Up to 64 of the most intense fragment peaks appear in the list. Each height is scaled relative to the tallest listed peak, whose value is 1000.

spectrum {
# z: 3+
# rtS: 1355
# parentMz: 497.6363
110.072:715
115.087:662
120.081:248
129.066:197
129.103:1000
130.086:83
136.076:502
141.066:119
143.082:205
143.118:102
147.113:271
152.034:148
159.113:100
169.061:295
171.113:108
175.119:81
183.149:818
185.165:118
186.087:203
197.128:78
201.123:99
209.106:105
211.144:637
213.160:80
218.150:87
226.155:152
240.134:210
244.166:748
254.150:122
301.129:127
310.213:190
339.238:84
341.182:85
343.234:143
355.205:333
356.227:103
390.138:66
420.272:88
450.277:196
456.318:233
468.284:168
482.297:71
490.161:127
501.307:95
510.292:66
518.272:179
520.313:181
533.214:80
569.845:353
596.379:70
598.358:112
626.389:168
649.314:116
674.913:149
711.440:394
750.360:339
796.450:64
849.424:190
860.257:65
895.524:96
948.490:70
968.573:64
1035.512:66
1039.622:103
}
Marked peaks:
| m/z | ion |
|---|---|
| 147.113 | y1 |
| 244.166 | y2 |
| 501.307 | y4 |
| 711.440 | y6 |
| 356.227 | y6++ |
| 420.272 | y7++ |
| 968.573 | y8 |
| 1039.622 | y9 |
| 520.313 | y9++ |
| 569.845 | y10++ |
| 626.389 | y11++ |
| 674.913 | y12++ |
| 450.277 | y12+++ |
| 143.082 | b1 |
| 240.134 | b2 |
| 129.103 | y1-H2O |
| 130.086 | y1-NH3 |
| 226.155 | y2-H2O |
| 596.379 | y5-H2O |
| 115.087 | a1 |
| 310.213 | internal-PLV |
| 339.238 | internal-KPL |
| 468.284 | internal-EKPL |
| 510.292 | internal-PLVAE |
Hits:
1) [Carbamyl]-VPLVAEKPLKEPK, probability 0.99
Elemental formula: C69H119N17O19
Mass error: +0.2 ppm
Share of listed intensity explained: 44%
Source protein: Glycine--tRNA ligase (GARS1, P41250)
Protein positions: 478-490
Protein's organism: Homo sapiens
Measured neutral mass: 1489.887 Da

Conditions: Organism(s): Homo sapiens. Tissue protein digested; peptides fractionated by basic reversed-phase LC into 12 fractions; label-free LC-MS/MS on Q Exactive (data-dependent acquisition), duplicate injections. Sample details: material: lung tissue; clinical group: lung squamous cell carcinoma tumor; method: label-free LC-MS/MS, Q Exactive, basic reversed-phase fractionation; fraction: bRPLC fraction 03. Protein digestion was performed with trypsin. Fragmented using HCD.